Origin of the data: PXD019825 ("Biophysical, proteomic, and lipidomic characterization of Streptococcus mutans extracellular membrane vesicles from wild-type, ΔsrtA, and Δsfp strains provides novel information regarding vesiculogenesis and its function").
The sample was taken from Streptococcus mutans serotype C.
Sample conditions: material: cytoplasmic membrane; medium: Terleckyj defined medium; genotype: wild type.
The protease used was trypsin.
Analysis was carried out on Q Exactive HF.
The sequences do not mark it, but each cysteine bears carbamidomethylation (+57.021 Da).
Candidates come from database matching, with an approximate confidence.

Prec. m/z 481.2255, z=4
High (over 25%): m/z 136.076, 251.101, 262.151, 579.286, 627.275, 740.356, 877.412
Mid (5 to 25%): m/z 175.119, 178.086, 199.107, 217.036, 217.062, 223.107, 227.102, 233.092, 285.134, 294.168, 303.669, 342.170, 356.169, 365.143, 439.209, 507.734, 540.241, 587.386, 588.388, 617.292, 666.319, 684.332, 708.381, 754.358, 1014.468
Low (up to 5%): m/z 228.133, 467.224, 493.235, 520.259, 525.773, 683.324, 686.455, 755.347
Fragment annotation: 136.076 (imm(Y)) | 175.119 (y1) | 199.107 (int PE-CO) | 223.107 (a2) | 227.102 (int PE) | 233.092 (b2-H2O) | 251.101 (b2) | 262.151 (y2) | 285.134 (int FH) | 356.169 (int AFH) | 365.143 (b3) | 439.209 (y7++) | 507.734 (y8++) | 540.241 (y4) | 627.275 (y5) | 666.319 (y11++) | 683.324 (b12-NH3++) | 740.356 (y6) | 877.412 (y7) | 1014.468 (y8)
Putative IDs:
1) YSNPEVAFHHISYDSR, 99%
PTMs: none
Calculated monoisotopic mass: 1920.8755 Da
Intensity explained: 71%
Cleavages seen: 10 of 15
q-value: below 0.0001
Protein match: UDP-N-acetylmuramoyl-L-alanyl-D-glutamate--L-lysine ligase (murE, Q8DST2)
Species: Streptococcus mutans
Neutral mass: 1920.873 Da
Residues whose order the peaks leave open: Y1-S2, P4-E5, V6-F8, Y13-D14